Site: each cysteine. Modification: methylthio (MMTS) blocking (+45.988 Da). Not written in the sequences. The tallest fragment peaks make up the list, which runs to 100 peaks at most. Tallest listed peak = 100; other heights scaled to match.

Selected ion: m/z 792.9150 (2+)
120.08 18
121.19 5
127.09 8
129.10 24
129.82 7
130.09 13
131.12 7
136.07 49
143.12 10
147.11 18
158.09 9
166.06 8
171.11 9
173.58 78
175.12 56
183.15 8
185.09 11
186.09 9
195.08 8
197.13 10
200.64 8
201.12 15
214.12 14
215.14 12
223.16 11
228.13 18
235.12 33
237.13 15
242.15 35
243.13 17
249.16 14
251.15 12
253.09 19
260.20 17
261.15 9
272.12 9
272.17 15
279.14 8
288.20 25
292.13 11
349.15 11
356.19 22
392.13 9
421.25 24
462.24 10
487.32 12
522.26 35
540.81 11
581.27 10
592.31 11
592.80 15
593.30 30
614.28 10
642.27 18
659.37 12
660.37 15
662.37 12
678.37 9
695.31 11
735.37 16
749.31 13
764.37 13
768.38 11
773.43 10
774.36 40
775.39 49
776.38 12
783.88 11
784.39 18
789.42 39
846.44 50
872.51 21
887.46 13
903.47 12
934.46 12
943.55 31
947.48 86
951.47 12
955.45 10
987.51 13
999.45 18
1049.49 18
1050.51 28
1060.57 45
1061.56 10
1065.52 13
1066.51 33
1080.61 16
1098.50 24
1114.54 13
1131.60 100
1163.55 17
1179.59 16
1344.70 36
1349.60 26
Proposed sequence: ELCLHATQGVVQLK
Estimated probability: 90%
Close rivals: n/a
Mods: only the fixed ones
Calculated monoisotopic mass: 1583.8164 Da
Mass error: -0.6 ppm
Explained intensity: 15%
Protein match: Polypeptide N-acetylgalactosaminyltransferase 3 (Galnt3, P70419)
Protein positions: 559-572
Taxon: Mus musculus
Neutral mass: 1583.815 Da
Residues the ladder does not order: E1-L2, T7-G9, V11-Q12
Peak labels:
m/z 147.11: y1
m/z 260.20: y2
m/z 487.32: y4
m/z 872.51: y8
m/z 943.55: y9
m/z 1080.61: y10
m/z 540.81: y10++
m/z 243.13: b2
m/z 392.13: b3
m/z 642.27: b5
m/z 999.45: b9
m/z 1098.50: b10
m/z 129.10: y1-H2O
m/z 130.09: y1-NH3
m/z 215.14: a2
m/z 614.28: a5
m/z 784.39: prec-NH3++

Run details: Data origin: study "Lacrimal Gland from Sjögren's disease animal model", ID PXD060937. Organism: Mus musculus. The sample: material: lacrimal gland; strain: NOR/LtJ (NOD-derived); health: Sjögren's disease model (dry eye); time: 38 weeks of age; extract: urea lysate, S-Trap tryptic digest. Digestion protease: trypsin. The spectra come from Orbitrap Fusion ETD, and fragmentation was by HCD.